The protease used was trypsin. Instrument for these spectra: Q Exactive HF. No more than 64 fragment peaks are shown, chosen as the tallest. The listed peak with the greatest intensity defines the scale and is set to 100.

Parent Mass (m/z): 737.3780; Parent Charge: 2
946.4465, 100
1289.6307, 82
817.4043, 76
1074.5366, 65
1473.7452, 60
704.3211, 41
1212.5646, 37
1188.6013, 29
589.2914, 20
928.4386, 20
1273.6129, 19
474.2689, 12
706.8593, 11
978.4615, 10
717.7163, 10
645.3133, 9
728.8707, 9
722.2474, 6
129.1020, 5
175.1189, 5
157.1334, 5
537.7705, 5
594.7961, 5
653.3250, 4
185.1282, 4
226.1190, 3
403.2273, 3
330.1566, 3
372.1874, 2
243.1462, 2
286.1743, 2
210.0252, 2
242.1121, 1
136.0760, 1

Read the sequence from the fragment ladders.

At charge 2+, a precursor m/z of 737.3780 gives a neutral mass of 1472.741 Da.

y ladder from the C-terminus, baseline water + proton = 19.018:
y1 175.1189: +156.1011 = R
y3 403.2273: +228.1084 = a gap that may be D + L/I, or E + V, or M + P (this step gives no order)
y4 474.2689: +71.0416 = A
y5 589.2914: +115.0225 = D
y6 704.3211: +115.0297 = D
y7 817.4043: +113.0832 = L/I
y8 946.4465: +129.0422 = E
y9 1074.5366: +128.0901 = K
y11 1289.6307: +215.0941 = a gap that may be N + T, or Q + S (this step gives no order)
Subtracting the last y ion from MH+: 184.12 = a gap that may be A + L/I (this step gives no order)

b ladder as read from the N-terminus, with a proton (1.007) as the base:
b2 185.1282: +184.1209 = a gap that may be A + L/I (this step gives no order)
b3 286.1743: +101.0461 = T

Between the cleavages of b 286.1743 and y 1074.5366, by the precursor mass: 114.05 = N

So far the sequence reads <184.1209>TNKELDDA<228.1084>R, with masses in place of the unread parts. Any L could be I.

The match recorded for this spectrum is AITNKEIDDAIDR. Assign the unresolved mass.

184.1209: AI, 184.121 by calculation
228.1084: ID, 228.111 by calculation
The whole peptide comes to 1472.747 Da, against 1472.741 measured.

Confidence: 99%
Ion assignments: 175.1189 (y1); 403.2273 (y3); 474.2689 (y4); 589.2914 (y5); 704.3211 (y6); 817.4043 (y7); 946.4465 (y8); 1074.5366 (y9); 537.7705 (y9^2+); 1188.6013 (y10); 594.7961 (y10^2+); 1289.6307 (y11); 645.3133 (y11^2+); 185.1282 (b2); 286.1743 (b3); 928.4386 (y8-18); 157.1334 (a2); 728.8707 (precursor-17^2+); 1473.7452 (precursor); 243.1462 (NK internal); 372.1874 (NKE internal)